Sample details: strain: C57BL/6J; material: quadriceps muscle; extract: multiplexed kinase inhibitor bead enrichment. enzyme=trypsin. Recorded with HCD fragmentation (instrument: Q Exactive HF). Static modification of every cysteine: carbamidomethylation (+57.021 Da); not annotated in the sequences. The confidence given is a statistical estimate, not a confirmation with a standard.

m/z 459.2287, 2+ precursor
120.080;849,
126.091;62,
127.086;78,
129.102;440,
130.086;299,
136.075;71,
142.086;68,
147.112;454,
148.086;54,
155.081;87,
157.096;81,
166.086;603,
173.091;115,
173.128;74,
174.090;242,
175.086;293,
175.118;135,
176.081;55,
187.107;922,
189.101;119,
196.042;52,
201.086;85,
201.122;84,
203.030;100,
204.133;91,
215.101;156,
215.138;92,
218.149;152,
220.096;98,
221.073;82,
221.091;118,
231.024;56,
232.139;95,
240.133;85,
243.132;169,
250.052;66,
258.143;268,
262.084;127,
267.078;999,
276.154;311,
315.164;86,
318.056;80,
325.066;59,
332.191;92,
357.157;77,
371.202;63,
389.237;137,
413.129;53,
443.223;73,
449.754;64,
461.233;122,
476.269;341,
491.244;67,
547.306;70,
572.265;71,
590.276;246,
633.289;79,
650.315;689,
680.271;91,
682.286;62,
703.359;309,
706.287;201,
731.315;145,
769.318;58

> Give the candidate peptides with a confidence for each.
DVIEEQGK, probability 0.99

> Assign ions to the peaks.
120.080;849 [?],
126.091;62 [?],
127.086;78 [?],
129.102;440 [y1-H2O],
130.086;299 [y1-NH3],
136.075;71 [?],
142.086;68 [?],
147.112;454 [y1],
148.086;54 [?],
155.081;87 [?],
157.096;81 [?],
166.086;603 [?],
173.091;115 [?],
173.128;74 [?],
174.090;242 [?],
175.086;293 [?],
175.118;135 [?],
176.081;55 [?],
187.107;922 [a2],
189.101;119 [?],
196.042;52 [?],
201.086;85 [?],
201.122;84 [?],
203.030;100 [?],
204.133;91 [y2],
215.101;156 [b2],
215.138;92 [?],
218.149;152 [?],
220.096;98 [?],
221.073;82 [?],
221.091;118 [?],
231.024;56 [?],
232.139;95 [?],
240.133;85 [?],
243.132;169 [?],
250.052;66 [?],
258.143;268 [?],
262.084;127 [?],
267.078;999 [?],
276.154;311 [?],
315.164;86 [y3-NH3],
318.056;80 [?],
325.066;59 [?],
332.191;92 [y3],
357.157;77 [?],
371.202;63 [?],
389.237;137 [?],
413.129;53 [?],
443.223;73 [y4-H2O],
449.754;64 [?],
461.233;122 [y4],
476.269;341 [?],
491.244;67 [?],
547.306;70 [?],
572.265;71 [y5-H2O],
590.276;246 [y5],
633.289;79 [?],
650.315;689 [?],
680.271;91 [?],
682.286;62 [?],
703.359;309 [y6],
706.287;201 [?],
731.315;145 [?],
769.318;58 [?]